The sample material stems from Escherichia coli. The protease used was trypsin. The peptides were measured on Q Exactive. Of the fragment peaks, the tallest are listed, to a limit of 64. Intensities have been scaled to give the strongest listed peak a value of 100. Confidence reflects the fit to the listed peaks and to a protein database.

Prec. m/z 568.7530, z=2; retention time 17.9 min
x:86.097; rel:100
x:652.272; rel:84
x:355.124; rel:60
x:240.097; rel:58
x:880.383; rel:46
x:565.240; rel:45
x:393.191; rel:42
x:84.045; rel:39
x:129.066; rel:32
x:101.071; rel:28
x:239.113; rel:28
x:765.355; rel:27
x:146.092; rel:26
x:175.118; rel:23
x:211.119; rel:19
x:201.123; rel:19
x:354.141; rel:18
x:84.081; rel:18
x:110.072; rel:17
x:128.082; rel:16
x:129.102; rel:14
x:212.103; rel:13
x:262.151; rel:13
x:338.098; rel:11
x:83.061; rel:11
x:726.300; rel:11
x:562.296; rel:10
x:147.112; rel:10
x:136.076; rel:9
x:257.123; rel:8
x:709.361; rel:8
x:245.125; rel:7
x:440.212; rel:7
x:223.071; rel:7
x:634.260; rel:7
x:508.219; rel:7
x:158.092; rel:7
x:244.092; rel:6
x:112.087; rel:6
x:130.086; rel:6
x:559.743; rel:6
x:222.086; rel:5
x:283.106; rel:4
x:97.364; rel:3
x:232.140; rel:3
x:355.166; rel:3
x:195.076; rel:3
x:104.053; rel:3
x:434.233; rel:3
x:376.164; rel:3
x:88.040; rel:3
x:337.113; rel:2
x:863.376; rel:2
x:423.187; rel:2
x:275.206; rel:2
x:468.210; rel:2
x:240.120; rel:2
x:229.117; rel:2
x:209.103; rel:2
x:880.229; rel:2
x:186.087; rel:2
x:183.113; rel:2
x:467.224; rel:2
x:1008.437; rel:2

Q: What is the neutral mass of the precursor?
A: The expression (m/z − 1.00728) × 2 evaluates to 1135.491 Da.

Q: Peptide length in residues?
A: The peptide is 10 residues long.

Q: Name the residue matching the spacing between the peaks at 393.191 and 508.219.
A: The gap is 115.028, which matches aspartate (D), residue mass 115.027.

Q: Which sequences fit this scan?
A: QQDLSGDMSR
Match probability: 99%

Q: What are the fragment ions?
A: 175.118 y1, 262.151 y2, 393.191 y3, 508.219 y4, 565.240 y5, 652.272 y6, 765.355 y7, 880.383 y8, 1008.437 y9, 257.123 b2, 158.092 y1-NH3, 245.125 y2-NH3, 376.164 y3-NH3, 634.260 y6-H2O, 239.113 b2-H2O, 240.097 b2-NH3, 354.141 b3-H2O, 355.124 b3-NH3, 467.224 b4-H2O, 468.210 b4-NH3, 726.300 b7-H2O, 101.071 a1, 559.743 precursor-H2O^2, 183.113 int(LS-H2O), 201.123 int(LS), 229.117 int(DL), 244.092 int(QD), 84.045 immonium Q-NH3, 86.097 immonium L/I, 88.040 immonium D, 104.053 immonium M, 112.087 immonium R-NH3

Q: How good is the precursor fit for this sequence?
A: m/z calculated: 568.7537. Resulting error: -1.2 ppm.

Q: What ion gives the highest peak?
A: The peak at m/z 86.097 is the ion immonium L/I, which here means the immonium ion of leucine or isoleucine.

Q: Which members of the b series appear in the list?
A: b2.